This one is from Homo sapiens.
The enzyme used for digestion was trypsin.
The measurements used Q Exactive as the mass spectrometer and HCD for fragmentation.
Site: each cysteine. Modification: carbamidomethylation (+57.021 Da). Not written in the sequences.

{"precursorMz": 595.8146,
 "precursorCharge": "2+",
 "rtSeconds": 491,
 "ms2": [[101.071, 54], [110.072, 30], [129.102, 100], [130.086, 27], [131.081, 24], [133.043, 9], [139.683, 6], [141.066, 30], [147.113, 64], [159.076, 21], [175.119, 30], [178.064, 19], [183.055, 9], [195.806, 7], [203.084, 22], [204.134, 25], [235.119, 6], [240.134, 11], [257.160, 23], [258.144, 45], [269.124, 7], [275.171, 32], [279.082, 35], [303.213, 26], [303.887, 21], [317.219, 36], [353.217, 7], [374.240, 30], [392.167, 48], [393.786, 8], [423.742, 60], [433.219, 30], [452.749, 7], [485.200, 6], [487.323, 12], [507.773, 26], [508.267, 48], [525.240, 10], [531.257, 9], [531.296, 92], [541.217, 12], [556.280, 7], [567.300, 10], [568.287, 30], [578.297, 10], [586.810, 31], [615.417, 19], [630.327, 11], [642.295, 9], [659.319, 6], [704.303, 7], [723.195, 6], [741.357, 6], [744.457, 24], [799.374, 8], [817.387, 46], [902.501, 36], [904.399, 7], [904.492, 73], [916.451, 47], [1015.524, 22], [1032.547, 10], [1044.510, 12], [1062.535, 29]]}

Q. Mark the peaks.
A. y1 +K at 147.11; y2 +Q at 275.17; y3 +V at 374.24; y4 +I at 487.32; y5 +K at 615.42; y6 +E at 744.46; y7 +C at 904.49; y7++ at 452.75; y8 +Q at 1032.55; y9++ +T at 567.30; b2 +GT at 159.08; b6 at 704.30; b7 +I at 817.39; b8 +V at 916.45; b9 +Q at 1044.51; y1-H2O at 129.10; y1-NH3 at 130.09; y2-H2O at 257.16; y2-NH3 at 258.14; y8-NH3 at 1015.52; y8-H2O++ at 507.77; y8-NH3++ at 508.27; b2-H2O at 141.07; b3-H2O at 269.12; b7-H2O at 799.37; a2 at 131.08; parent-H2O++ at 586.81; internal CEKI at 531.26; immonium Q at 101.07; immonium C(cam) at 133.04

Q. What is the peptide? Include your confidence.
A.
1. GTQCEKIVQK [99%]

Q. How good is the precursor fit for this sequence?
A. From the calculated m/z, 595.8135, an error of +1.8 ppm follows.

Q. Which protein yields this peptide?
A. Adenylate kinase isoenzyme 1 (AK1, P00568), residues 22 to 31.